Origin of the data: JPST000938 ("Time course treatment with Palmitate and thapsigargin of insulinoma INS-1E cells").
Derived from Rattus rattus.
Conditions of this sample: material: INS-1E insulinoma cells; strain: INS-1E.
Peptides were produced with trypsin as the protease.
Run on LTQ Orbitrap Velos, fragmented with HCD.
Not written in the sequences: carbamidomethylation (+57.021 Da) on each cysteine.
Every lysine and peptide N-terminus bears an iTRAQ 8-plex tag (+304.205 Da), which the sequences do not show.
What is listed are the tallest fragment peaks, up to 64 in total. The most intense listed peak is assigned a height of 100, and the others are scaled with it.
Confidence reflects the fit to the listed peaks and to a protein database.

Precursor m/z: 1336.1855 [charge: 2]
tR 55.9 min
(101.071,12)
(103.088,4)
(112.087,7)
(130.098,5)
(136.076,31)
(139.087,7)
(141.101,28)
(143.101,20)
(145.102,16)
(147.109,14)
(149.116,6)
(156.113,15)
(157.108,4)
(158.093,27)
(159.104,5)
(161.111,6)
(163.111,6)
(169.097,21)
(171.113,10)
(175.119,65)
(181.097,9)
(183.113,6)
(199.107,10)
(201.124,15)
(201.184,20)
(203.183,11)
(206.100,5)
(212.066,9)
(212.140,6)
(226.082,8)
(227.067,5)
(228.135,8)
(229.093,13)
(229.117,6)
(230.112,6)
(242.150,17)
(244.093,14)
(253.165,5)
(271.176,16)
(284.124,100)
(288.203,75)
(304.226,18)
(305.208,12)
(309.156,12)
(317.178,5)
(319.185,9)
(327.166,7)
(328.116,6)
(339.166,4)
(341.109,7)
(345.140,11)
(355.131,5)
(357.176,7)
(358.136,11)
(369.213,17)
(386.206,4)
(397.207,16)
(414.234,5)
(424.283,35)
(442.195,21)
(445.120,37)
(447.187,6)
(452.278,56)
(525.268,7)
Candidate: FINNEYYPADLQVAPTQDLR, 0.60; alternatively none of these, 0.40
Measured neutral mass: 2670.356 Da
Peak assignments: 101.07 -> imm(Q); 112.09 -> imm(R-NH3); 136.08 -> imm(Y); 157.11 -> y1-H2O; 158.09 -> y1-NH3; 175.12 -> y1; 271.18 -> y2-NH3; 284.12 -> int(PAD); 288.20 -> y2; 305.21 -> cleaved tag; 309.16 -> int(PTQ-H2O); 327.17 -> int(PTQ); 345.14 -> int(TQD); 357.18 -> int(DLQ); 358.14 -> int(NNE); 369.21 -> int(VAPT); 386.21 -> y3-NH3; 397.21 -> int(PADL); 424.28 -> a1; 442.20 -> int(PTQD); 447.19 -> int(YPAD); 452.28 -> b1; 525.27 -> int(PADLQ)